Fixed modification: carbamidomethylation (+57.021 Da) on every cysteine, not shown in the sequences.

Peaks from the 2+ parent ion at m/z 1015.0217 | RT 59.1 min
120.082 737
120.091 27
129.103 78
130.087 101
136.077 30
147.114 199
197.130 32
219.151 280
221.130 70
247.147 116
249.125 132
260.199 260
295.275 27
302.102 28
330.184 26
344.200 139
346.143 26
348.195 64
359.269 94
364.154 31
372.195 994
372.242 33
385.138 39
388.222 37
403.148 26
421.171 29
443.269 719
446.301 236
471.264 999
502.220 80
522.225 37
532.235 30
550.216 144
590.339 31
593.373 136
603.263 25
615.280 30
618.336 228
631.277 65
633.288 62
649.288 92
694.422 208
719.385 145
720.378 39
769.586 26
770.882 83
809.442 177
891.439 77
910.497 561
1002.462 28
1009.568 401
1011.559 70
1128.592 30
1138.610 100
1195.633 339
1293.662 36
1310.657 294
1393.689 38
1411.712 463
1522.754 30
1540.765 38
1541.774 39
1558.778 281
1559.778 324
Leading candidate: [Gln->pyro-Glu]-QLFVFTDGEVTDTFSVIK
Chance of being right: 99%
Close rivals: none close
PTMs: cyclisation to pyroglutamate on the N-terminus | Matched intensity: 90% | Backbone bonds with an ion: 15 of 17 | From protein: von Willebrand factor A domain-containing protein 5A (VWA5A, O00534) | Taxon: Homo sapiens | Precursor neutral mass: 2028.029 Da | Stretches of unproven order: Q1-F3
Peak identities:
120.082 737 F immonium
120.091 27 ?
129.103 78 y1-H2O
130.087 101 y1-NH3
136.077 30 ?
147.114 199 y1
197.130 32 a2
219.151 280 int(FV-CO)
221.130 70 int(FT-CO)
247.147 116 int(FV)
249.125 132 int(FT)
260.199 260 y2
295.275 27 ?
302.102 28 int(DGE)
330.184 26 int(VFT-H2O)
344.200 139 a3
346.143 26 int(FTD-H2O)
348.195 64 int(VFT)
359.269 94 y3
364.154 31 int(FTD)
372.195 994 b3
372.242 33 ?
385.138 39 ?
388.222 37 ?
403.148 26 int(TDGE)
421.171 29 ?
443.269 719 a4
446.301 236 y4
471.264 999 b4
502.220 80 ?
522.225 37 ?
532.235 30 ?
550.216 144 ?
590.339 31 a5
593.373 136 y5
603.263 25 ?
615.280 30 ?
618.336 228 b5
631.277 65 ?
633.288 62 ?
649.288 92 ?
694.422 208 y6
719.385 145 b6
720.378 39 ?
769.586 26 ?
770.882 83 y14-H2O++
809.442 177 y7
891.439 77 b8
910.497 561 y8
1002.462 28 b9-H2O
1009.568 401 y9
1011.559 70 ?
1128.592 30 ?
1138.610 100 y10
1195.633 339 y11
1293.662 36 ?
1310.657 294 y12
1393.689 38 y13-H2O
1411.712 463 y13
1522.754 30 ?
1540.765 38 y14-H2O
1541.774 39 y14-H2O iso1
1558.778 281 y14
1559.778 324 y14 iso1

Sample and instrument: Derived from Homo sapiens. Which fragmentation method? HCD.